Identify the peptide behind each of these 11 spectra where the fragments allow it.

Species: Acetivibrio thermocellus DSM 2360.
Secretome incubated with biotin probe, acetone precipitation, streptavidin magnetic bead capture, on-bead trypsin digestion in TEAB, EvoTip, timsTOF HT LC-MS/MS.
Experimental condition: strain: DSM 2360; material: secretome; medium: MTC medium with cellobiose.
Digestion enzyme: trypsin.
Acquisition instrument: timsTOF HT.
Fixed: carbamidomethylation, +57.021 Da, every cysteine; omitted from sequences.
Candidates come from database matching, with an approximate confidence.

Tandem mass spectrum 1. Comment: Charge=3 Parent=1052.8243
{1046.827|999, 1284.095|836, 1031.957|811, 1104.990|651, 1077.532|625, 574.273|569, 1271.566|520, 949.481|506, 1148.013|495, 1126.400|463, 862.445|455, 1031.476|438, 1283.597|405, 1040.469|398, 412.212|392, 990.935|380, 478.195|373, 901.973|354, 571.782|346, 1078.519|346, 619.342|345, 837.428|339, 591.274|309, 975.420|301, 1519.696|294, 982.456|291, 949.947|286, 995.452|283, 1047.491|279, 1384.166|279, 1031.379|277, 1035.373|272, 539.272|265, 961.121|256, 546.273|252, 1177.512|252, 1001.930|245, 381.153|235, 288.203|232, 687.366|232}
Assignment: EFNSITCENEMKPDATLVQSGSTNTNIR (confidence 90%)
Cleavages seen: 8 of 27
Precursor neutral mass: 3155.451 Da
Peak assignments:
y2	288.203
b4	478.195
y10++	539.272
b5	591.274
y13-NH3++	687.366
y16++	837.428
y8	862.445
y9	949.481
b17++	990.935
b18-H2O++	1031.476
b18-NH3++	1031.957
b18++	1040.469
p-H2O+++	1046.827
y10	1077.532
b20++	1148.013
y23++	1283.597
y23++ isotope	1284.095

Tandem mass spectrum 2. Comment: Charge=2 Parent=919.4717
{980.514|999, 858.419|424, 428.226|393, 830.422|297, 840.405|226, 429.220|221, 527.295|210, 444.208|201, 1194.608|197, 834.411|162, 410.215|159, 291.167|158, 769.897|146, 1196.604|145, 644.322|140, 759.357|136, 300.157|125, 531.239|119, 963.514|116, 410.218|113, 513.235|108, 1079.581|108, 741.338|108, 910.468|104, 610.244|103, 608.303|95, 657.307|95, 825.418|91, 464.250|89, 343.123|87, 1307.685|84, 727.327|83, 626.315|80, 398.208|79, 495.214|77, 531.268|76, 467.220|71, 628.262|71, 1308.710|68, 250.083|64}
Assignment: IDASSGIISEYIPDTTR (confidence 60%); none of these (confidence 40%)
Precursor neutral mass: 1836.929 Da
Peak assignments:
b3	300.157
b6-H2O	513.235
b6	531.239
b7-H2O	626.315
b7	644.322
y14++	769.897
p-H2O++	910.468
y10	1194.608
y11	1307.685

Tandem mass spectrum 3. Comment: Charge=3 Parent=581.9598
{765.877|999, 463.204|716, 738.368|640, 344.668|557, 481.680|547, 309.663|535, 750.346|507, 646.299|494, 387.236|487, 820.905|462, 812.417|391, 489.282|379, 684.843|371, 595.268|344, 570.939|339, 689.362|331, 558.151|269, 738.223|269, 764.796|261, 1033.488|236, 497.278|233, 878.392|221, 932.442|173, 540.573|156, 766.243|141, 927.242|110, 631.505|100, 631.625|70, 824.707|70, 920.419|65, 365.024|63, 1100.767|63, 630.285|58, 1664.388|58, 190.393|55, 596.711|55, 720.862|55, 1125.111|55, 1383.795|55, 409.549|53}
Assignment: NVGAQLQTDQAEADKR (confidence 90%)
Cleavages seen: 6 of 15
Precursor neutral mass: 1742.858 Da
Peak assignments:
y5++	309.663
y4	489.282
y6	689.362
y14++	765.877
b8	812.417
y8	932.442
y9	1033.488

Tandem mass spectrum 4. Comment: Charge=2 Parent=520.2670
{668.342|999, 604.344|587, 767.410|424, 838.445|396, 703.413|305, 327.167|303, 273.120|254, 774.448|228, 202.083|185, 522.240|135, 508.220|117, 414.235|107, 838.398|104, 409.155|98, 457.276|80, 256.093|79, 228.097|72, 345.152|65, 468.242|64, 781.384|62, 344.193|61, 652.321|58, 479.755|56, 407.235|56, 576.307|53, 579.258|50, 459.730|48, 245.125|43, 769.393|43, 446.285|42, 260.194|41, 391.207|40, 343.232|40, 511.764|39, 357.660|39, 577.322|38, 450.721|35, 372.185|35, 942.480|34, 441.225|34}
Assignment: SNAVFNM(ox)IK (confidence 99%)
Cleavages seen: 5 of 8
Precursor neutral mass: 1038.519 Da
Peak assignments:
b2	202.083
a3	245.125
b3-NH3	256.093
y2	260.194
b3	273.120
y3-CH4SO	343.232
a4	344.193
b4	372.185
y3	407.235
internal-FNM(ox)	409.155
y4-CH4SO	457.276
y8-NH3++	468.242
internal-VFNM(ox)	508.220
internal-FNM(ox)I	522.240
y5-CH4SO	604.344
y5	668.342
y6-CH4SO	703.413
y6	767.410
y7-CH4SO	774.448
y7	838.445

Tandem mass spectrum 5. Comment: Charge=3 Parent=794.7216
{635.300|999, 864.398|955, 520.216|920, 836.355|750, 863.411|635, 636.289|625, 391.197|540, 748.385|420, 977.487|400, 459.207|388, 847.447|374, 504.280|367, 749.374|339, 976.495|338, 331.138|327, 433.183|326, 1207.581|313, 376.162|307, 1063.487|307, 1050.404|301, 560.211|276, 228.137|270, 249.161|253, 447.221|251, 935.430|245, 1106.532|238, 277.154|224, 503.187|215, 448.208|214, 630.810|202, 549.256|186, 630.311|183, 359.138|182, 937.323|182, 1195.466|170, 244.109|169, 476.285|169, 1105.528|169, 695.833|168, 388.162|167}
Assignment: YINIGCDVQITELDISTENGK (confidence 99%)
Cleavages seen: 12 of 20
Precursor neutral mass: 2381.143 Da
Peak assignments:
a2	249.161
b2	277.154
b3	391.197
y4	447.221
internal-TELD	459.207
a4	476.285
b4	504.280
y6	635.300
y7	748.385
b7	836.355
y8	863.411
b8	935.430
y9	976.495
b9	1063.487
y10	1105.528

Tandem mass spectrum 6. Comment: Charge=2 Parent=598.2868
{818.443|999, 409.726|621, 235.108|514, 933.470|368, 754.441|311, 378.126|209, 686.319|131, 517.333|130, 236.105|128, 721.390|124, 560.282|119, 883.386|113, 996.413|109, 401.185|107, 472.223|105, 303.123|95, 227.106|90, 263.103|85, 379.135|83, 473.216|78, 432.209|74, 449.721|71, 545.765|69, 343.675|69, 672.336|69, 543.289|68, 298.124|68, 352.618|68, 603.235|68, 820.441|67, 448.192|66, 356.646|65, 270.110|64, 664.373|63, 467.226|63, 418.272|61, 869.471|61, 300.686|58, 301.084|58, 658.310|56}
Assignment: DFDPGM(ox)VAVTK (confidence 99%)
Cleavages seen: 6 of 10
Precursor neutral mass: 1194.559 Da
Peak assignments:
a2	235.108
b2	263.103
internal-DPG	270.110
b3	378.126
internal-PGM(ox)V	401.185
y8++	409.726
y4	418.272
internal-PGM(ox)VA	472.223
y5	517.333
y6	664.373
y7	721.390
y8-CH4SO	754.441
y8	818.443
y9-CH4SO	869.471
y9	933.470

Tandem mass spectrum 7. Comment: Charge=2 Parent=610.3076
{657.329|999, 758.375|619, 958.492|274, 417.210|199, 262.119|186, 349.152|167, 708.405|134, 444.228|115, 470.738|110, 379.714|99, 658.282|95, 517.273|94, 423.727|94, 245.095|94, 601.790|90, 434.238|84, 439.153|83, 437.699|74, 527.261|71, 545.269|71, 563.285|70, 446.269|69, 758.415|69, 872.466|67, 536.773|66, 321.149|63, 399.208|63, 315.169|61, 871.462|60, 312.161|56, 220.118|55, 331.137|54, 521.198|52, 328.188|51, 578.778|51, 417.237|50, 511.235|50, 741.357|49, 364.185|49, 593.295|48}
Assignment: KEGREGTWEK (confidence 70%); none of these (confidence 30%)
Precursor neutral mass: 1218.601 Da
Peak assignments:
b3	315.169
y3-H2O	444.228
y4-H2O	545.269
y4	563.285
p-NH3++	601.790
b6	657.329
b7-NH3	741.357
b7	758.375

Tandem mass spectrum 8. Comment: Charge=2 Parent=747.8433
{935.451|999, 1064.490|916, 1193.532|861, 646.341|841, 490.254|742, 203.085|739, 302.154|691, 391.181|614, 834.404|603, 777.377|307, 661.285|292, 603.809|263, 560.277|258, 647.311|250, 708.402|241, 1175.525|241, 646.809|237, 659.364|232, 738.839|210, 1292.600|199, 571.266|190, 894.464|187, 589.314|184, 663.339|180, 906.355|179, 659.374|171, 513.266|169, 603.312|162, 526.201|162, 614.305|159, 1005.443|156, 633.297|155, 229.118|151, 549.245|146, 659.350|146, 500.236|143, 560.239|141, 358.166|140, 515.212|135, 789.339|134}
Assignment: MAVEETGMGVVEDK (confidence 99%)
Cleavages seen: 10 of 13
Precursor neutral mass: 1493.672 Da
Peak assignments:
b2	203.085
internal-VE	229.118
b3	302.154
y3	391.181
y4	490.254
b5	560.239
y5	589.314
y6	646.341
y12++	646.809
y12++ isotope	647.311
b6	661.285
p-H2O++	738.839
y7	777.377
y8	834.404
b9	906.355
y9	935.451
b10	1005.443
y10	1064.490
y11-H2O	1175.525
y11	1193.532
y12	1292.600

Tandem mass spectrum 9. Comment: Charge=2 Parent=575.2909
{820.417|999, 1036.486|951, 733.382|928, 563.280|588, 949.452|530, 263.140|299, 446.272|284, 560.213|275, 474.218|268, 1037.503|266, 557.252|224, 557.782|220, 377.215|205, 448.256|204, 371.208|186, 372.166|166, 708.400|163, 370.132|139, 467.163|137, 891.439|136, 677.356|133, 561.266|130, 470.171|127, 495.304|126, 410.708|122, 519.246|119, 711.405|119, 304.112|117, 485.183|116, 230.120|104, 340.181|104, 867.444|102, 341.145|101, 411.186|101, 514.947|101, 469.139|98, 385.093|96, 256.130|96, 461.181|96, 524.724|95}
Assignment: ISESGLDATTR (confidence 99%)
Cleavages seen: 8 of 10
Precursor neutral mass: 1148.567 Da
Peak assignments:
internal-SES	304.112
y3	377.215
y8++	410.708
y4	448.256
b5	474.218
y5	563.280
y7	733.382
y8	820.417
y9	949.452
y10	1036.486

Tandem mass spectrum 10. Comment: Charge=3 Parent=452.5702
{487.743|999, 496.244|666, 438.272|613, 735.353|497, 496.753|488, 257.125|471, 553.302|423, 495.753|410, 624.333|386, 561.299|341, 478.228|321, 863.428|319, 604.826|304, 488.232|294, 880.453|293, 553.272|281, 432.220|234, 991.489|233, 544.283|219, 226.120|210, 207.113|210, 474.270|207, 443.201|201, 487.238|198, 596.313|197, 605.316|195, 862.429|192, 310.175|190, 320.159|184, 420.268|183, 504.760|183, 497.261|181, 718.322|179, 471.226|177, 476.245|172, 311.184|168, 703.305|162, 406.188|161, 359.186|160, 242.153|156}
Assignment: FSLQQQADKYK (confidence 99%)
Cleavages seen: 8 of 10
Precursor neutral mass: 1354.689 Da
Peak assignments:
a2	207.113
internal-QQ	257.125
y2	310.175
y7-NH3++	432.220
y3	438.272
b4	476.245
internal-ADKY	478.228
y8-H2O++	495.753
y8-NH3++	496.244
y8++	504.760
y4	553.302
y9++	561.299
y10-NH3++	596.313
y10++	604.826
y5	624.333
y6-NH3	735.353
y7-H2O	862.429
y7-NH3	863.428
y7	880.453
y8-NH3	991.489

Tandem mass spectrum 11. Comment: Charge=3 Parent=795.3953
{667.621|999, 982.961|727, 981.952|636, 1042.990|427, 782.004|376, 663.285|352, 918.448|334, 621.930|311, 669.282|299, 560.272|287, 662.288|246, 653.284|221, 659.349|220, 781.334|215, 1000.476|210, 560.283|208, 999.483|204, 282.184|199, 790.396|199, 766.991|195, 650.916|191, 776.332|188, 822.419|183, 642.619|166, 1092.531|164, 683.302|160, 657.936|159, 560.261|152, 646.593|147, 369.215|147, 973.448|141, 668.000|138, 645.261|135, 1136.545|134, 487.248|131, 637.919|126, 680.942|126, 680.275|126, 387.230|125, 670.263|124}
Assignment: LSVSYLDSETEEENKEVIATK (confidence 60%); none of these (confidence 40%)
Precursor neutral mass: 2383.164 Da
Peak assignments:
b3-H2O	282.184
b4-H2O	369.215
b4	387.230
y17++	999.483
y18++	1042.990
y19++	1092.531